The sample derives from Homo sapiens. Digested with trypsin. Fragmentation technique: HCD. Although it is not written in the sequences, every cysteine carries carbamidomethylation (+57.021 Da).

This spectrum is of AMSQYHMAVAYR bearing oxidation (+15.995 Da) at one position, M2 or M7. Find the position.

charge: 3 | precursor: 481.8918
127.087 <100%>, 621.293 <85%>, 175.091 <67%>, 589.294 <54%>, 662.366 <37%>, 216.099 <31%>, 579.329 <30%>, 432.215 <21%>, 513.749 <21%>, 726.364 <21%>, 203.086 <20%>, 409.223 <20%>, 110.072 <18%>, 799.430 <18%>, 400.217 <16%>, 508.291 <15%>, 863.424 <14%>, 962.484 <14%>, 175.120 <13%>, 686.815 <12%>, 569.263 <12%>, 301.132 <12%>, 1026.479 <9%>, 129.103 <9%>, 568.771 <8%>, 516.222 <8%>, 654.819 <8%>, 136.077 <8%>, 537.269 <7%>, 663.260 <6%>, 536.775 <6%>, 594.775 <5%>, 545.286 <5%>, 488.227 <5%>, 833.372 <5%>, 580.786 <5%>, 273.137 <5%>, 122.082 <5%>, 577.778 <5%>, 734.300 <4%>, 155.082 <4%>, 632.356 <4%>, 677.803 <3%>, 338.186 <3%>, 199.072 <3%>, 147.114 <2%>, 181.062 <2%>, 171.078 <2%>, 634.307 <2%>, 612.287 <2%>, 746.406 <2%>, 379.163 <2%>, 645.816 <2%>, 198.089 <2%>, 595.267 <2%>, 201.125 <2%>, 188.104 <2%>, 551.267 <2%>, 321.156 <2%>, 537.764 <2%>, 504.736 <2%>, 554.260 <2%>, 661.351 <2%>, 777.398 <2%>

M7 is the site: AMSQYHM[Oxidation]AVAYR. y7^2+ at 432.215, y8^2+ at 513.749 and y10^2+ at 621.293 can be matched with the modification on M7, but not with it on M2.

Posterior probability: 99%
Annotated peaks: 621.29 = y10^2+; 175.09 = a2; 589.29 = y10-CH4SO^2+; 662.37 = y6-CH4SO; 216.10 = int(SQ); 579.33 = y5; 432.22 = y7^2+; 513.75 = y8^2+; 726.36 = y6; 203.09 = b2; 409.22 = y3; 110.07 = imm. H; 799.43 = y7-CH4SO; 400.22 = y7-CH4SO^2+; 508.29 = y4; 863.42 = y7; 962.48 = y8-CH4SO; 175.12 = y1; 686.82 = y11^2+; 569.26 = y9-NH3^2+; 301.13 = int(YH); 1026.48 = y8; 516.22 = int(SQYH); 654.82 = y11-CH4SO^2+; 136.08 = imm. Y; 273.14 = int(YH-CO); 577.78 = y9^2+; 677.80 = y11-H2O^2+; 338.19 = y2; 612.29 = y10-H2O^2+; 379.16 = int(SQY); 198.09 = int(SQ-H2O); 188.10 = int(SQ-CO); 321.16 = y2-NH3